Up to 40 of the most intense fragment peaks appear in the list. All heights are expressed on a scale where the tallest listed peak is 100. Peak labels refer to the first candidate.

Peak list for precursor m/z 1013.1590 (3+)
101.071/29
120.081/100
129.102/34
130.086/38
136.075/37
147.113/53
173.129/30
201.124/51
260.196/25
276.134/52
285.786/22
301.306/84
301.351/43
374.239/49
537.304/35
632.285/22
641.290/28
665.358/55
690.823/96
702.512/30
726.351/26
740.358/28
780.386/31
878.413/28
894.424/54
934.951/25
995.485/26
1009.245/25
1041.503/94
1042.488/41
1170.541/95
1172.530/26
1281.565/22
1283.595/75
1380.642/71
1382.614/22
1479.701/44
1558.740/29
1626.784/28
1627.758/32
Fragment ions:
  101.071 imm Q
  120.081 imm F
  129.102 y1-H2O
  130.086 y1-NH3
  136.075 imm Y
  147.113 y1
  173.129 a2
  201.124 b2
  260.196 y2
  276.134 int(FQ)
  374.239 y3
  537.304 y4
  665.358 y6
  690.823 b13^2
  740.358 b14^2
  780.386 y7
  878.413 y15-NH3^2
  894.424 y8
  1041.503 y9
  1170.541 y10
  1283.595 y22^2
  1380.642 b13
  1479.701 b14
  1558.740 y13
  1626.784 b15
Best match: VTGTLDANRSSYDVFQLEFNDGAYNIK
Certainty: near certain, 99%
PTMs: none; Formula: C134H201N35O46; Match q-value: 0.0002; Source protein: Fascin (Fscn1, Q61553); Taxon: Mus musculus; Residues the ladder does not order: V1-T2, G3-L5, D6-D13, Q16-L17, G22-A23

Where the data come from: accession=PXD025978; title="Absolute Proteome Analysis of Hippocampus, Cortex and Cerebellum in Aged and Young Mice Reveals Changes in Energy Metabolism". Sampled organism(s): Mus musculus. The sample: strain: C57BL/10J; extract: SDS lysate, MED FASP LysC and trypsin digest. The digestion used trypsin. Instrument used: Q Exactive HF. Fragmentation used: HCD.